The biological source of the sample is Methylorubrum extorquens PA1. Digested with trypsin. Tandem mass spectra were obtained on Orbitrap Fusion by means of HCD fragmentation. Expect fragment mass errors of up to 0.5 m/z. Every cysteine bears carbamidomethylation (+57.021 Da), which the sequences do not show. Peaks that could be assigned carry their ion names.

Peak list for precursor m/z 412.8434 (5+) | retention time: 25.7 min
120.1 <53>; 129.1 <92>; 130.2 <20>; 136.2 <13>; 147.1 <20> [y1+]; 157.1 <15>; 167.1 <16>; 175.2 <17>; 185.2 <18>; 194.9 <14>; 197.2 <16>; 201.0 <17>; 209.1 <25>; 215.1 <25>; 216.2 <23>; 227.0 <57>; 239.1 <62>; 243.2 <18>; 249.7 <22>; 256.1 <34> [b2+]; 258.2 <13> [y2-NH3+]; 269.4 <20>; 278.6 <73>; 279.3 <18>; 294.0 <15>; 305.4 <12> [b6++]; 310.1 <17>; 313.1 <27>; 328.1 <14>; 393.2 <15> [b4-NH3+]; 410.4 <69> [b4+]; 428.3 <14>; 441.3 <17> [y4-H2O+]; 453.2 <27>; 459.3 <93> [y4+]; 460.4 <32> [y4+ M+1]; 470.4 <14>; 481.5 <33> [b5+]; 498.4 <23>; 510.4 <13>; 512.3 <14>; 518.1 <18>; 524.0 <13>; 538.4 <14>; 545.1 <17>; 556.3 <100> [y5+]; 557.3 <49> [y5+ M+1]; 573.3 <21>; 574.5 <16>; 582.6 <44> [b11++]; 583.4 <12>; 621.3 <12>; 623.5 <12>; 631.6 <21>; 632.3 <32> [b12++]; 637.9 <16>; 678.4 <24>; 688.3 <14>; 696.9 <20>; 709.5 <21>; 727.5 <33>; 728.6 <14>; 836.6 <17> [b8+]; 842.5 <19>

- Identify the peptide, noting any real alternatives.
  VRPGAQVKPETVELPPSKK
Match confidence: 99%
Alternatives: -

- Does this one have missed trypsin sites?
  The peptide has 1, after K18.

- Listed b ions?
  b2, b4, b5, b6, b8, b11 and b12.

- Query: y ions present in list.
  y1, y4 and y5.

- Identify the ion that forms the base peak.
  That's y5+ at m/z 556.3, in other words the last 5 residues (PPSKK), charge 1+.